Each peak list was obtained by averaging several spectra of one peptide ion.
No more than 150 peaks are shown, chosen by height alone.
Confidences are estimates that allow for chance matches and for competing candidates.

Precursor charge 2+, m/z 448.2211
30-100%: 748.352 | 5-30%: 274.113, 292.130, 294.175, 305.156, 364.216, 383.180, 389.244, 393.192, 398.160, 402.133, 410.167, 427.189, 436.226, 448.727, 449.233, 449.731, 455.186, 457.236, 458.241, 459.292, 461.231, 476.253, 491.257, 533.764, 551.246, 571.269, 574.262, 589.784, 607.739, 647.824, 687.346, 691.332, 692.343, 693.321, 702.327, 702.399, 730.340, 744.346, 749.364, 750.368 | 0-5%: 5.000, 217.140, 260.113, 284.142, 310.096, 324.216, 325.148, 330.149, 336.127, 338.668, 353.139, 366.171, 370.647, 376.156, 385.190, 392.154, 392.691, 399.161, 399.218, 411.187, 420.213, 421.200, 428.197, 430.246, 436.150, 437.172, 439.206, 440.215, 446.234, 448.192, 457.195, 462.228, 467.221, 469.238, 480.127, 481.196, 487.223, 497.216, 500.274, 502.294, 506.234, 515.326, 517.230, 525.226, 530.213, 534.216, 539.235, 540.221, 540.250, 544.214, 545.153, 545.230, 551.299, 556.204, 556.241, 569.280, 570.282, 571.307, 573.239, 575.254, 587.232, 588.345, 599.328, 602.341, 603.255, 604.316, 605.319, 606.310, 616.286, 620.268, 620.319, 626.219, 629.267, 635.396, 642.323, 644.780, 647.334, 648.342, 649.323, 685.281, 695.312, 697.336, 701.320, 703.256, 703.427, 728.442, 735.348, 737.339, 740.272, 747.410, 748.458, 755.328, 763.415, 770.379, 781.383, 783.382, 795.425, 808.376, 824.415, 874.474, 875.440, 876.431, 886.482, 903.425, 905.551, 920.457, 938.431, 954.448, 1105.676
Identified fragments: 294.175 y2 +FK, 457.236 y3 +Y, 691.332 y5 +SF, 748.352 y6 +G, 730.340 y6-H2O, 366.171 y6-NH3++, 274.113 b3-H2O, 398.160 int(SFY), 455.186 int(GSFY), 545.230 int(SFYF), 399.161 int(SFY) isotope, 458.241 y3 isotope, 692.343 y5 isotope, 749.364 y6 isotope, 750.368 y6 2nd isotope
Leading candidate: FGSFYFK
Probability: 0.99
Calculated mass: 894.4276 Da | Intensity explained: 31%

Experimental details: Source species: Zea mays. Fragmentation type: CID.